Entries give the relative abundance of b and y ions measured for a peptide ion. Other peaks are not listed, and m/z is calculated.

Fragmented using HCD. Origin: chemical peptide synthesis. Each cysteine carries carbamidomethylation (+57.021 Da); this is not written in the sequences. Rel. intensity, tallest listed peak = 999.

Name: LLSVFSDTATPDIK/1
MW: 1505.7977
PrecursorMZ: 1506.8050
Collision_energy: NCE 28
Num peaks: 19
260.197 180 y2
314.207 50 b3
413.276 70 b4
472.277 999 y4
560.344 90 b5
573.324 509 y5
644.361 260 y6
745.409 440 y7
762.403 80 b7
860.436 150 y8
863.451 140 b8
934.488 150 b9
947.468 170 y9
1035.536 370 b10
1094.536 200 y10
1193.605 60 y11
1247.615 190 b12
1280.637 140 y12
1360.699 70 b13

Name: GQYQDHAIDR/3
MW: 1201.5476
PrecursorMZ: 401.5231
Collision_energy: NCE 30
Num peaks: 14
175.119 610 y1
186.087 494 b2
290.146 221 y2
306.167 463 y5++
349.151 21 b3
363.680 389 y6++
403.230 473 y3
427.709 210 y7++
474.267 999 y4
509.241 831 y8++
514.725 11 b9++
611.326 673 y5
726.353 736 y6
854.411 105 y7

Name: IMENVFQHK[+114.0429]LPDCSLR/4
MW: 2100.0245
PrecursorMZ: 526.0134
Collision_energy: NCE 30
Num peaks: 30
175.119 60 y1
245.132 130 b2
268.136 10 y4++
288.203 20 y2
374.174 410 b3
375.235 100 y3
430.718 20 y7++
488.217 10 b4
505.589 30 y11+++
535.266 260 y4
538.612 20 y12+++
551.787 40 y8++
576.626 40 y13+++
587.286 30 b5
619.641 60 y14+++
620.317 280 y9++
621.308 140 b9++
650.293 120 y5
663.321 140 y15+++
684.346 50 y10++
747.345 999 y6
757.880 410 y11++
807.414 180 y12++
860.429 120 y7
862.413 10 b7
864.436 320 y13++
928.957 150 y14++
1102.567 40 y8
1239.626 20 y9
1241.609 30 b9

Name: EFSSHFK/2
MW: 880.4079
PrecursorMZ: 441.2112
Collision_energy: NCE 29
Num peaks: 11
147.113 250 y1
259.640 50 y4++
277.118 40 b2
294.181 430 y2
303.156 300 y5++
376.690 110 y6++
431.240 260 y3
518.272 330 y4
605.304 999 y5
735.310 50 b6
752.373 110 y6

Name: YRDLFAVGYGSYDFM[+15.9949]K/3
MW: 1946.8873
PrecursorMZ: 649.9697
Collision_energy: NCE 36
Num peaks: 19
147.113 93 y1
294.148 155 y2
320.172 41 b2
383.698 21 b6++
435.199 113 b3
441.217 185 y3
542.226 21 y9++
548.283 113 b4
556.244 155 y4
695.351 340 b5
719.307 93 y5
766.388 999 b6
806.339 113 y6
863.360 288 y7
865.457 185 b7
922.478 546 b8
1026.424 41 y8
1083.445 103 y9
1085.542 10 b9

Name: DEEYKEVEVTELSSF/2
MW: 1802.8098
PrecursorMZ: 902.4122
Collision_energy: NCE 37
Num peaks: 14
166.086 999 y1
245.077 809 b2
253.118 669 y2
340.150 200 y3
374.119 939 b3
511.719 110 b8++
537.183 240 b4
611.777 100 b10++
665.278 100 b5
794.320 569 b6
893.389 480 b7
1022.431 629 b8
1121.500 190 b9
1351.590 70 b11

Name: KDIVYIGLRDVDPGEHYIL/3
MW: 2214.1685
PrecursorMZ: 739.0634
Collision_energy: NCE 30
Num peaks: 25
132.102 40 y1
244.129 210 b2
245.186 110 y2
357.213 140 b3
408.249 20 y3
456.282 130 b4
545.308 100 y4
587.335 40 b10++
619.345 50 b5
636.869 20 b11++
657.328 30 y11++
694.383 999 b12++
732.429 80 b6
742.381 50 y13++
771.420 90 b14++
798.923 60 y14++
828.425 500 y7
835.941 689 b15++
880.454 120 y15++
904.471 320 b16++
929.989 100 y16++
986.002 70 b17++
986.531 150 y17++
1044.044 110 y18++
1387.758 50 b12

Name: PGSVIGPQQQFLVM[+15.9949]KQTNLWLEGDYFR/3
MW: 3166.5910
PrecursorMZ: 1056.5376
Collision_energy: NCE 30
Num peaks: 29
155.081 170 b2
175.119 151 y1
242.114 528 b3
322.187 38 y2
341.182 999 b4
454.266 396 b5
485.251 377 y3
657.299 377 y5
736.399 38 b8
786.342 302 y6
835.420 113 y13++
899.426 452 y7
908.938 57 y14++
958.472 57 y15++
992.516 94 b10
1015.014 57 y16++
1085.505 509 y8
1139.584 38 b11
1152.578 38 y18++
1198.589 170 y9
1252.668 57 b12
1312.632 226 y10
1329.163 132 y21++
1351.737 94 b13
1357.673 434 y22++
1413.680 320 y11
1414.215 113 y23++
1541.738 189 y12
1669.833 57 y13

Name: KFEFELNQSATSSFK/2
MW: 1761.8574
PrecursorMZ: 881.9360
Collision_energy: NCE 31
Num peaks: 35
147.113 381 y1
276.171 460 b2
294.181 412 y2
381.213 397 y3
405.213 460 b3
468.245 508 y4
518.759 32 b8++
552.282 254 b4
562.275 79 b9++
569.293 524 y5
597.793 32 b10++
640.330 349 y6
648.317 63 b11++
679.833 32 y12++
681.324 381 b5
727.362 634 y7
735.349 32 b13++
744.354 32 y13++
794.408 397 b6
817.888 32 y14++
855.421 412 y8
908.451 174 b7
969.464 999 y9
1036.510 159 b8
1082.548 857 y10
1123.542 95 b9
1194.579 206 b10
1211.590 602 y11
1295.627 111 b11
1358.659 730 y12
1382.659 63 b12
1469.691 190 b13
1487.701 698 y13
1616.759 79 b14
1634.770 444 y14